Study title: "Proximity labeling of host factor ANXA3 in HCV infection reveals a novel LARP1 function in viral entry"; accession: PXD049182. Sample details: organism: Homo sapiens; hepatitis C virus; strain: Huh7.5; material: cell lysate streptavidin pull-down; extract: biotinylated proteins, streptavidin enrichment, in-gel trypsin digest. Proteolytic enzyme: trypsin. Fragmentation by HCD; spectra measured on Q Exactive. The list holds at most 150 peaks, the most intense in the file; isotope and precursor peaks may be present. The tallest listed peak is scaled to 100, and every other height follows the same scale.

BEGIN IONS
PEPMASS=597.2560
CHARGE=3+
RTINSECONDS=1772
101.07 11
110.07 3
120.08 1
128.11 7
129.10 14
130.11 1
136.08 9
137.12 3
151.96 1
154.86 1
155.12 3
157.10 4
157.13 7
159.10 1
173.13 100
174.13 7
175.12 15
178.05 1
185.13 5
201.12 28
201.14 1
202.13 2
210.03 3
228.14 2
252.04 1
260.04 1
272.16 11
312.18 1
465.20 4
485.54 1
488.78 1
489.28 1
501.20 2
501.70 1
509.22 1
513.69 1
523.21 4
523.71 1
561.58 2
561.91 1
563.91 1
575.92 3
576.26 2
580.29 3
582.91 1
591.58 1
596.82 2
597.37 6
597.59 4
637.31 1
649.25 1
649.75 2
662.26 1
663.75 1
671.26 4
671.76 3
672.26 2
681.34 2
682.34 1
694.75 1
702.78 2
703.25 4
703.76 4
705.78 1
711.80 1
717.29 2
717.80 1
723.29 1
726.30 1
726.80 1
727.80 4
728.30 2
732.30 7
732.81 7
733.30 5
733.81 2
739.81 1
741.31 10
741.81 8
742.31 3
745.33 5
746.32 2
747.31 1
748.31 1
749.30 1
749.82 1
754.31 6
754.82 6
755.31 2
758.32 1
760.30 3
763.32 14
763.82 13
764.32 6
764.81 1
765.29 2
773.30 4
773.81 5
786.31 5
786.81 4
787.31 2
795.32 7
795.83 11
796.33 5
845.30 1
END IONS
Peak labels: 101.07 [imm Q]; 110.07 [imm H]; 136.08 [imm Y]; 157.13 [int(AI-28)]; 173.13 [a(2)]; 174.13 [a(2) isotope]; 175.12 [y(1)]; 185.13 [int(AI)]; 201.12 [b(2)]; 202.13 [b(2) isotope]; 272.16 [b(3)]; 312.18 [y(2)]; 513.69 [y(8)^2+]; 575.92 [prec-64^3+]; 576.26 [prec-64^3+ isotope]; 580.29 [y(5)-64]; 591.58 [prec-17^3+]; 671.26 [y(11)-64^2+]; 671.76 [y(11)-64^2+ isotope]; 672.26 [y(11)-64^2+ 2nd isotope]; 681.34 [y(6)-64]; 682.34 [y(6)-64 isotope]; 694.75 [y(11)-17^2+]; 703.25 [y(11)^2+]; 703.76 [y(11)^2+ isotope]; 745.33 [y(6)]; 763.32 [y(13)-64^2+]; 763.82 [y(13)-64^2+ isotope]; 764.32 [y(13)-64^2+ 2nd isotope]; 786.31 [y(13)-18^2+]; 786.81 [y(13)-18^2+ isotope]; 787.31 [y(13)-18^2+ 2nd isotope]; 795.32 [y(13)^2+]; 795.83 [y(13)^2+ isotope]; 796.33 [y(13)^2+ 2nd isotope]
Call: TVAIYSEQDTGQM(ox)HR, carrying a calcium ion in place of two protons (+37.947 Da) at an undetermined site
Estimated confidence: 90%
Protein match: Pyruvate carboxylase, mitochondrial (PC, P11498)
Position in protein: 63-77
Neutral mass: 1788.746 Da